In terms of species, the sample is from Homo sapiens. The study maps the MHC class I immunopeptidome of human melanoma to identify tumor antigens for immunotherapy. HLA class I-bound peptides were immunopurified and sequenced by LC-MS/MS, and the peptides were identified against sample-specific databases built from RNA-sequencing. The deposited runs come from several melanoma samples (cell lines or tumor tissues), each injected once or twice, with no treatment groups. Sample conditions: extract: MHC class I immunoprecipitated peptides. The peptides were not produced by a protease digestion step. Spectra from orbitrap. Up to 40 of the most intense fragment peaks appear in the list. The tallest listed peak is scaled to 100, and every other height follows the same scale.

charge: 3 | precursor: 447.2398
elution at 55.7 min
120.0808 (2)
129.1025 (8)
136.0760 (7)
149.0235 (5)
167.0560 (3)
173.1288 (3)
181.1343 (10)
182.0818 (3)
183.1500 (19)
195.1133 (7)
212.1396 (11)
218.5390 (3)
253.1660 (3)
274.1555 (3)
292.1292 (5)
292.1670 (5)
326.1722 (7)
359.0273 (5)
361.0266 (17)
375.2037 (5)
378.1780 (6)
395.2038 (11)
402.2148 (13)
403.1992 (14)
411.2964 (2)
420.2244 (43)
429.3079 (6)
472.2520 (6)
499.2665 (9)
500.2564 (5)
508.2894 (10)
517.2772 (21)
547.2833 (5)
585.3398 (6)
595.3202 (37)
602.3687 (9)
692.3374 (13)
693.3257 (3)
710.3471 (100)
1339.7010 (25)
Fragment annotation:
ion	m/z
y(1)	182.0818
y(3)	395.2038
y(4)	508.2894
y(5)	595.3202
y(6)	710.3471
b(2)	292.1670
b(3)	420.2244
b(4)	517.2772
y(3)-NH3	378.1780
y(6)-H2O	692.3374
y(6)-NH3	693.3257
b(2)-H2O	274.1555
b(3)-H2O	402.2148
b(3)-NH3	403.1992
b(4)-H2O	499.2665
prec	1339.7010
YQ internal	292.1292
PID internal	326.1722
DSIR internal	472.2520
imm(Y)	136.0760
Assignment: KYQPIDSIRGY (0.99)
PTMs: none
Intensity explained: 72%
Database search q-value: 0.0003
From protein: Anoctamin-10 (ANO10, Q9NW15)
Position in protein: 193-203
Organism: Homo sapiens
Residues whose order the peaks leave open: K1-Y2, R9-G10